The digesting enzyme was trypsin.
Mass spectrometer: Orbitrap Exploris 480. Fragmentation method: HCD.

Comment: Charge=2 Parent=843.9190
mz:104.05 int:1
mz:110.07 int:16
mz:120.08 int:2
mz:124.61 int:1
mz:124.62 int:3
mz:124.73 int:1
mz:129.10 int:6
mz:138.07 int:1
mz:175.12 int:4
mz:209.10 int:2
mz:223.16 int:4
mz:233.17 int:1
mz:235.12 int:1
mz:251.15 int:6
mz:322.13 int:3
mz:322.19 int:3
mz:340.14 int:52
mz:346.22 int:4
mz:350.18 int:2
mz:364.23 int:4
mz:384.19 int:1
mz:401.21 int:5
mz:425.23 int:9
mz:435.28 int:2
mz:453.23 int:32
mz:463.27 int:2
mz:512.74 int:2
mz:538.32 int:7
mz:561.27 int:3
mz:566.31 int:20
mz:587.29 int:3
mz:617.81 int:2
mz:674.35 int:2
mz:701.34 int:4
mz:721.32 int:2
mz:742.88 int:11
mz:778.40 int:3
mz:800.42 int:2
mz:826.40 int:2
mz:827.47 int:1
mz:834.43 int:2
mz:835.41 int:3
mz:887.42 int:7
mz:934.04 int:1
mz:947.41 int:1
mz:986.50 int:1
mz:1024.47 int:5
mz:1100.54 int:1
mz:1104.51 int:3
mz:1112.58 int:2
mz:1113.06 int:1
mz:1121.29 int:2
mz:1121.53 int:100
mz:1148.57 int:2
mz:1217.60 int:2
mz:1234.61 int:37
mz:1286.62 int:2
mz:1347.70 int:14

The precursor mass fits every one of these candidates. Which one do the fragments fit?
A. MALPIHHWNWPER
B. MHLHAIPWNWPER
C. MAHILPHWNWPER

C, peptide MAHILPHWNWPER. The matched b and y ions number 13 for A, 10 for B and 22 for C.

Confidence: 99%
Peak assignments:
| m/z | ion |
|---|---|
| 175.12 | y1 |
| 401.21 | y3 |
| 587.29 | y4 |
| 701.34 | y5 |
| 887.42 | y6 |
| 1024.47 | y7 |
| 512.74 | y7^2+ |
| 1121.53 | y8 |
| 561.27 | y8^2+ |
| 1234.61 | y9 |
| 617.81 | y9^2+ |
| 1347.70 | y10 |
| 674.35 | y10^2+ |
| 742.88 | y11^2+ |
| 778.40 | y12^2+ |
| 340.14 | b3 |
| 453.23 | b4 |
| 566.31 | b5 |
| 800.42 | b7 |
| 986.50 | b8 |
| 1100.54 | b9 |
| 1286.62 | b10 |
| 384.19 | y3-NH3 |
| 1104.51 | y8-NH3 |
| 322.13 | b3-H2O |
| 425.23 | a4 |
| 538.32 | a5 |
| 835.41 | p-NH3^2+ |
| 209.10 | AH internal |
| 223.16 | HI-CO internal |
| 235.12 | PH internal |
| 251.15 | HI internal |
| 322.19 | AHI internal |
| 364.23 | HIL internal |
| 721.32 | PHWNW internal |
| 104.05 | imm(M) |
| 110.07 | imm(H) |